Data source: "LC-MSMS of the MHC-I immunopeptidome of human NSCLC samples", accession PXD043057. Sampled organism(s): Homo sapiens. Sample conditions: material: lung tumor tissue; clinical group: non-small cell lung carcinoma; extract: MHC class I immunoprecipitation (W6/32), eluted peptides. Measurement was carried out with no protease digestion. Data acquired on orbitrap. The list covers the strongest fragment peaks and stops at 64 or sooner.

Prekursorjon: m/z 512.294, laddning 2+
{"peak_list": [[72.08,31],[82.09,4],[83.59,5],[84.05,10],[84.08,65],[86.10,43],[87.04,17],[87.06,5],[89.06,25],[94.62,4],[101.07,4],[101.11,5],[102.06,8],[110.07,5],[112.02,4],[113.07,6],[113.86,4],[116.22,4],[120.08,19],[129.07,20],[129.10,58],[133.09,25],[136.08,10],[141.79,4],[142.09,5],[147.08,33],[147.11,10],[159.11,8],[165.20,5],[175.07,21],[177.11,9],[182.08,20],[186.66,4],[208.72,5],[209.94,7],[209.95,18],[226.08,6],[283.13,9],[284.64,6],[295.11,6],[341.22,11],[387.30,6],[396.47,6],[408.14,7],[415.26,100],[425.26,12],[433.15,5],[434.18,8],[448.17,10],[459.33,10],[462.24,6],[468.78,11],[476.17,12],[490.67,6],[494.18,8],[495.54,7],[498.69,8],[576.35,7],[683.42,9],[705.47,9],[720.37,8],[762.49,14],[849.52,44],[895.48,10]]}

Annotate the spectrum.
y1 at 147.11, y4 at 459.33, y6 at 705.47, y7 at 762.49, y8 at 849.52, y8 2+ at 425.26, y9 2+ at 468.78, b2 at 175.07, y1-H2O at 129.10, a2 at 147.08, V immonium at 72.08, K-NH3 immonium at 84.08, L/I immonium at 86.10, K immonium at 101.11, F immonium at 120.08

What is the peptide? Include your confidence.
SSSGFVAIKK
Confidence in the match: 0.99

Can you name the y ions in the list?
y1, y4, y6, y7, y8 and y9.

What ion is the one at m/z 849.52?
m/z 849.52 corresponds to y8, i.e. the last 8 residues (SGFVAIKK), charge 1+.

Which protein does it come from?
SH3 domain-binding glutamic acid-rich-like protein 2 (SH3BGRL2, Q9UJC5), residues 9 to 18.

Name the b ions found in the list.
b2.